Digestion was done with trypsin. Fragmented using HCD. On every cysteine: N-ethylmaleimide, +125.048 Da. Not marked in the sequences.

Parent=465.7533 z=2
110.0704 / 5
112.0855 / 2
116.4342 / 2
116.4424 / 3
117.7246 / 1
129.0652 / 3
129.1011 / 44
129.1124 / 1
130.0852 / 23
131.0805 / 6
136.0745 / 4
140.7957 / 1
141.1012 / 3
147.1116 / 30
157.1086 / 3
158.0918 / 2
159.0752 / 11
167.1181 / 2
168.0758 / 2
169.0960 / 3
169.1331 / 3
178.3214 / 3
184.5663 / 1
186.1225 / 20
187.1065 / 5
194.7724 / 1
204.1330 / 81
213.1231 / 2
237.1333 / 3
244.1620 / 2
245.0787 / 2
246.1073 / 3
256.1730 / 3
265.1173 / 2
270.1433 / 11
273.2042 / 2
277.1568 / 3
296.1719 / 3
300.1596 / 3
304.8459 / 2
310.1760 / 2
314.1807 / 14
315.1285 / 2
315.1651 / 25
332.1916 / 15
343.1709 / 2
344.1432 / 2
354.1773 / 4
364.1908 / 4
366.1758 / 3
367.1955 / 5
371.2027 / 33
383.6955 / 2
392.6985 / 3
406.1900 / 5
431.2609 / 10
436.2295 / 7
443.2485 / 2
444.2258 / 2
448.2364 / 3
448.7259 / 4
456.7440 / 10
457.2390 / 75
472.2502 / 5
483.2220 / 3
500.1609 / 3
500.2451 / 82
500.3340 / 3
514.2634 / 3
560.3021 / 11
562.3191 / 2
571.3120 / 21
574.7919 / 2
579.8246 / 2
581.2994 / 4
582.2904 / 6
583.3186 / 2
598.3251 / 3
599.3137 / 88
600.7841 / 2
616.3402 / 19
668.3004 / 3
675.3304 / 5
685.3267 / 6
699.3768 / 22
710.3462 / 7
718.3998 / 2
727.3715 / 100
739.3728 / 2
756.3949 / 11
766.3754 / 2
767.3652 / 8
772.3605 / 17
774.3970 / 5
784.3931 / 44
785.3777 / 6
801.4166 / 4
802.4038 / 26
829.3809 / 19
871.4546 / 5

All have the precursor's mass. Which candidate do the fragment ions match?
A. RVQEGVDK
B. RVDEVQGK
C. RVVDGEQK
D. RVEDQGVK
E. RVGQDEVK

The answer is RVDEVQGK, option B. Matched b and y ion counts: 6 for A, 16 for B, 6 for C, 10 for D and 8 for E.

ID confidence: near certain
Peak assignments: {"112.09": "immonium R-NH3", "129.10": "y1-H2O", "129.11": "a1", "130.09": "y1-NH3", "147.11": "y1", "186.12": "y2-H2O", "187.11": "y2-NH3", "204.13": "y2", "256.17": "b2", "300.16": "b5++", "314.18": "y3-H2O", "315.17": "y3-NH3", "332.19": "y3", "344.14": "int VDE", "354.18": "b3-NH3", "364.19": "b6++", "371.20": "b3", "383.70": "b7-H2O++", "392.70": "b7++", "431.26": "y4", "456.74": "parent-H2O++", "457.24": "parent-NH3++", "472.25": "a4", "483.22": "b4-NH3", "500.25": "b4", "560.30": "y5", "581.30": "b5-H2O", "582.29": "b5-NH3", "599.31": "b5", "675.33": "y6", "699.38": "a6", "710.35": "b6-NH3", "727.37": "b6", "756.39": "a7", "766.38": "b7-H2O", "767.37": "b7-NH3", "774.40": "y7", "784.39": "b7"}